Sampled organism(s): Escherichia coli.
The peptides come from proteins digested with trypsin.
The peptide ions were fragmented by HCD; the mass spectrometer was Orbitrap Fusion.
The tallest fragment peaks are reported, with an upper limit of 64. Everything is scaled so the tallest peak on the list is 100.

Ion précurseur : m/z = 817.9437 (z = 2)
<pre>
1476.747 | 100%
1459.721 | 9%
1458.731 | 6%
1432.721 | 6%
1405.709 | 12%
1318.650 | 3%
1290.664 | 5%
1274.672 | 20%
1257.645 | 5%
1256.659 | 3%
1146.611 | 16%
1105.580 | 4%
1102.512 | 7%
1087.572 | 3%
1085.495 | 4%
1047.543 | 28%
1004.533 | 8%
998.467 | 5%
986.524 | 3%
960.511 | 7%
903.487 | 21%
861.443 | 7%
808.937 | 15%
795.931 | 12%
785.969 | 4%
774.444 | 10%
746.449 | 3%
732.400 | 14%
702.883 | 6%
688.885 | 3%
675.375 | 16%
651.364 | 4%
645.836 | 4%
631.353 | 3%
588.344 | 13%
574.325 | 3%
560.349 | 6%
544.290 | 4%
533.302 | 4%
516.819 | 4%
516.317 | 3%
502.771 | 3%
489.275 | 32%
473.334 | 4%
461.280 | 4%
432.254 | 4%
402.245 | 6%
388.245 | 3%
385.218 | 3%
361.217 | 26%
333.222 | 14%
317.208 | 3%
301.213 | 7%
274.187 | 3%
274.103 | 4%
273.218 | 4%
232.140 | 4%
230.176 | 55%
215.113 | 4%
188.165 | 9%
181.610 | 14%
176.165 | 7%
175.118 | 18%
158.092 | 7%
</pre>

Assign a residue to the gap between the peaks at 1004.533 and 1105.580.
The gap amounts to 101.047; the matching residue is threonine (T) at residue mass 101.048.

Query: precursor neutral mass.
With 1.00728 as the proton mass, (m/z − 1.00728) × 2 = 1633.873 Da.

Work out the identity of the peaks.
y(1)-NH3: 158.09
y(1): 175.12
y(2)-NH3: 215.11
y(2): 232.14
a(1): 333.22
b(1): 361.22
y(4)-NH3: 385.22
y(4): 402.25
a(2): 461.28
b(2): 489.28
a(3): 560.35
b(3): 588.34
y(6): 631.35
b(4): 675.38
y(7): 732.40
a(5): 746.45
b(5): 774.44
prec-H2O(2+): 808.94
y(8): 861.44
b(6): 903.49
y(9): 960.51
b(7)-H2O: 986.52
b(7): 1004.53
y(10): 1047.54
b(8)-H2O: 1087.57
b(8): 1105.58
y(11): 1146.61
y(12)-H2O: 1256.66
y(12)-NH3: 1257.65
y(12): 1274.67
b(10): 1290.66

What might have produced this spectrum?
(+229.16)-MQVSVETTQGLGR 99%